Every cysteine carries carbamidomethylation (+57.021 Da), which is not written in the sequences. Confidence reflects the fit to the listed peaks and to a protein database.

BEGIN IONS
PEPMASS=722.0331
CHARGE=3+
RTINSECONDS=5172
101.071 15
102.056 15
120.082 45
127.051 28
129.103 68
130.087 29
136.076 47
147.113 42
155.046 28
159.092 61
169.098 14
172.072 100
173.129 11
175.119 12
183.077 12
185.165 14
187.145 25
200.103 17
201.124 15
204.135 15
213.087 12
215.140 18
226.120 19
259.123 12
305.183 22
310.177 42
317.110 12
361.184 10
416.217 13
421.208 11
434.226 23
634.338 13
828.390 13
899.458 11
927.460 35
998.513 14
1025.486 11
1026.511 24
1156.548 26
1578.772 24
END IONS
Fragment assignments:
| m/z | ion |
|---|---|
| 147.113 | y1 +K |
| 204.135 | y2 +G |
| 305.183 | y3 +T |
| 434.226 | y4 +E |
| 634.338 | y6 +TV |
| 1025.486 | y9 +EDF |
| 200.103 | b2 +AQ |
| 828.390 | b7 |
| 927.460 | b8 +V |
| 1026.511 | b9 +V |
| 129.103 | y1-H2O |
| 130.087 | y1-NH3 |
| 416.217 | y4-H2O |
| 183.077 | b2-NH3 |
| 899.458 | a8 |
| 101.071 | imm(Q) |
| 102.056 | imm(E) |
| 120.082 | imm(F) |
Leading candidate: AQDEDRLVVIEDFTVETGK
Reliability: near certain, 99%
Precursor mass error: +3.7 ppm
Bonds covered: 10 of 18
From protein: Large ribosomal subunit protein uL4 (rplD, A0AA87NSG3)
Location: 117-135
Observed mass: 2163.077 Da
Stretches of unproven order: A1-Q2, D3-L7, E11-F13, T14-V15

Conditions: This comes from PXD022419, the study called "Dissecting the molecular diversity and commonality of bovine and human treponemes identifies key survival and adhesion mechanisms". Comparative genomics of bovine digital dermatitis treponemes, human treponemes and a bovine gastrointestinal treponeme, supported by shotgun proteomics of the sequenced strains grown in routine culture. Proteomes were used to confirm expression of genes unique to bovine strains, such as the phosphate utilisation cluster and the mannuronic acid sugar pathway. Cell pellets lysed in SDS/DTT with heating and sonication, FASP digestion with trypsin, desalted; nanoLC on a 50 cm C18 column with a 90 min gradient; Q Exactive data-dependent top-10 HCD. The sample: organism: Treponema sp. T19; material: cell pellet. Enzyme: trypsin. The measurements were made on Q Exactive.